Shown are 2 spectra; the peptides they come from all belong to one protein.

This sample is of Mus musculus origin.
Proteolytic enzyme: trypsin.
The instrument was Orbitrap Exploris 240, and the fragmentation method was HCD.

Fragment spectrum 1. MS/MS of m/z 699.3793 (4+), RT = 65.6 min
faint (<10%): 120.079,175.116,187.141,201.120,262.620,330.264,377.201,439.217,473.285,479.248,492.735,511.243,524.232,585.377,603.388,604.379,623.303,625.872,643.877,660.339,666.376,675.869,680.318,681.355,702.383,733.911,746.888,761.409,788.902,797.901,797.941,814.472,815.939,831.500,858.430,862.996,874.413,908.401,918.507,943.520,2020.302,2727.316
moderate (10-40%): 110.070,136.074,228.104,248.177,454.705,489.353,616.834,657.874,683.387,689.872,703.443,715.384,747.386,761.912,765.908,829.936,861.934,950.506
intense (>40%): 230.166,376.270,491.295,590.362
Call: [+229.1629]-M[+15.9949]M[+15.9949]VGNNLK[+229.1629]DTQLQQIVDK[+229.1629] [secure, 99%]
Peak annotations:
  376.27 y1
  491.30 y2
  590.36 y3
  703.44 y4
  831.50 y5
  377.20 b1
  524.23 b2
  623.30 b3
  680.32 b4
  908.40 b6
  689.87 b8(2+)
  747.39 b9(2+)
  797.90 b10(2+)
  861.93 b11(2+)
  473.29 y2-18
  814.47 y5-17
  681.36 b8-17(2+)
  788.90 b10-18(2+)
  702.38 int(K[+229.1629]DTQ)
  230.17 tag ion

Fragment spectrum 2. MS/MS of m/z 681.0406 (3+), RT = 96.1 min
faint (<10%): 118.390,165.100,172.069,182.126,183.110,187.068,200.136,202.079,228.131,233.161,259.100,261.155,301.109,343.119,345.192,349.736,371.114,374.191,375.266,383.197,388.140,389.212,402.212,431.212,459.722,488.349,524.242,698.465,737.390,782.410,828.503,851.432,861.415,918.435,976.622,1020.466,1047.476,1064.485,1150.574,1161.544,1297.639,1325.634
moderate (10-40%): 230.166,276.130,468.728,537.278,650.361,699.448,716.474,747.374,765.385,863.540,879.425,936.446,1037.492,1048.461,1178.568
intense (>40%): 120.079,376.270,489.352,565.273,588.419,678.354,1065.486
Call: [+229.1629]-DGYISNGELFQVLK[+229.1629] [secure, 99%]
Peak annotations:
  376.27 y1
  489.35 y2
  588.42 y3
  716.47 y4
  863.54 y5
  976.62 y6
  345.19 b1
  402.21 b2
  565.27 b3
  678.35 b4
  765.39 b5
  879.43 b6
  936.45 b7
  1065.49 b8
  1178.57 b9
  1325.63 b10
  698.47 y4-18
  699.45 y4-17
  747.37 b5-18
  861.42 b6-18
  918.44 b7-18
  1047.48 b8-18
  1048.46 b8-17
  1161.54 b9-17
  537.28 a3
  650.36 a4
  737.39 a5
  851.43 a6
  1037.49 a8
  1150.57 a9
  1297.64 a10
  172.07 int(NG)
  187.07 int(GE)
  200.14 int(QV-28)
  202.08 int(SN)
  228.13 int(QV)
  233.16 int(LF-28)
  259.10 int(SNG)
  261.16 int(LF)
  276.13 int(FQ)
  301.11 int(NGE)
  388.14 int(SNGE)
  389.21 int(LFQ)
  120.08 imm. F
  230.17 tag ion

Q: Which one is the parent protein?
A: Calcineurin subunit B type 1 (Ppp3r1, Q63810).

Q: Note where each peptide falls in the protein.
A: DGYISNGELFQVLK (104-117), MMVGNNLKDTQLQQIVDK (118-135).

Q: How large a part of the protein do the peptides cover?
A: 32 of its 170 residues (19%).